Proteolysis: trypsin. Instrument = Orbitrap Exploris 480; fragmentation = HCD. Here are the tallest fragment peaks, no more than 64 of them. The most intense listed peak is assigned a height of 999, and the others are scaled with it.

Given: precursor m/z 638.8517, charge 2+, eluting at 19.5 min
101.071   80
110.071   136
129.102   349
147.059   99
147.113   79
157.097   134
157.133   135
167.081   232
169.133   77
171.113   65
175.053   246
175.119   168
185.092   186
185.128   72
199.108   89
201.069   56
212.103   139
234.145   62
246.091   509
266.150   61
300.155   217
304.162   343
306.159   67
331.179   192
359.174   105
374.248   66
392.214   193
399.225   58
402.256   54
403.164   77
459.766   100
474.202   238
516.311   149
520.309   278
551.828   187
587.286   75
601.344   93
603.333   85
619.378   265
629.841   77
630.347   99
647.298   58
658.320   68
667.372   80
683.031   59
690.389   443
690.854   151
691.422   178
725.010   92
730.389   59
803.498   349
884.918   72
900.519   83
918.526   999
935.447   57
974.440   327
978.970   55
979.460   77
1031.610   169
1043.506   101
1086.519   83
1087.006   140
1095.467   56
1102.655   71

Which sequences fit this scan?
ACAIDLAVKGTSK, 99%

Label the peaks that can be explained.
147.113	y1
234.145	y2
392.214	y4
520.309	y5
619.378	y6
803.498	y8
402.256	y8^2
918.526	y9
459.766	y9^2
1031.610	y10
516.311	y10^2
1102.655	y11
551.828	y11^2
603.333	y12^2
175.053	b2
246.091	b3
359.174	b4
474.202	b5
587.286	b6
658.320	b7
129.102	y1-H2O
900.519	y9-H2O
147.059	a2
331.179	a4
629.841	precursor-H2O^2
157.133	int(AI-CO)
171.113	int(AV)
185.128	int(AI)
300.155	int(AID)
399.225	int(DLAV)
403.164	int(CAID)
630.347	precursor-H2O^2 M+1

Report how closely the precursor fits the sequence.
That is an error of +2.5 ppm, since the calculated m/z is 638.8501.

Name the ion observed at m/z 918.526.
m/z 918.526 = y9; the last 9 residues (DLAVKGTSK), charge 1+.